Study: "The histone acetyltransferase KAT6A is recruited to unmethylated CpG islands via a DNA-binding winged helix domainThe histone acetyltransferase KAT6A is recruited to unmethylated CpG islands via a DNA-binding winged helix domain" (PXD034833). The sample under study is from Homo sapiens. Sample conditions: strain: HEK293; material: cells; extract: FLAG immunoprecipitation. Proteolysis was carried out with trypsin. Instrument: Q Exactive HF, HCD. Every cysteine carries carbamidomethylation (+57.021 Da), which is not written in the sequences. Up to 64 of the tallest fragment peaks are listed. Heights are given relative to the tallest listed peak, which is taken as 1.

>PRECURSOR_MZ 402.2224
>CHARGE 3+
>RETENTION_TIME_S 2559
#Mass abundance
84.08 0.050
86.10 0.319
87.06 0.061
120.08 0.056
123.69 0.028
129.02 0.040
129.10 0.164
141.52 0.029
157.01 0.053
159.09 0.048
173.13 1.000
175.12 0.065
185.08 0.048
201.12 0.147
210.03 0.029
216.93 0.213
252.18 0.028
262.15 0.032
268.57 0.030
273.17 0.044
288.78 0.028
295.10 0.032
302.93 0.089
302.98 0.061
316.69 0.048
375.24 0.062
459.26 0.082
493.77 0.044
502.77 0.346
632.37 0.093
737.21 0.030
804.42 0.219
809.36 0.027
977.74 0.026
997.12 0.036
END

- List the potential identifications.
  SLSLGDKEISR
Confidence: 99%

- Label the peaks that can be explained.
  y1 (175.12), y2 (262.15), y3 (375.24), y5 (632.37), y5^2 (316.69), y7 (804.42), y8^2 (459.26), y9^2 (502.77), b2 (201.12), y9-H2O^2 (493.77), a2 (173.13), imm K-NH3 (84.08), imm L/I (86.10)

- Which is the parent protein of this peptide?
  Synergin gamma (SYNRG, Q9UMZ2), residues 1073 to 1083.

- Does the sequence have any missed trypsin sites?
  Yes; the enzyme missed 1, after K7.

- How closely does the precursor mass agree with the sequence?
  Calculation gives m/z 402.2226, hence an error of -0.5 ppm.

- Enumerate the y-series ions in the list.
  y1, y2, y3, y5, y7, y8 and y9.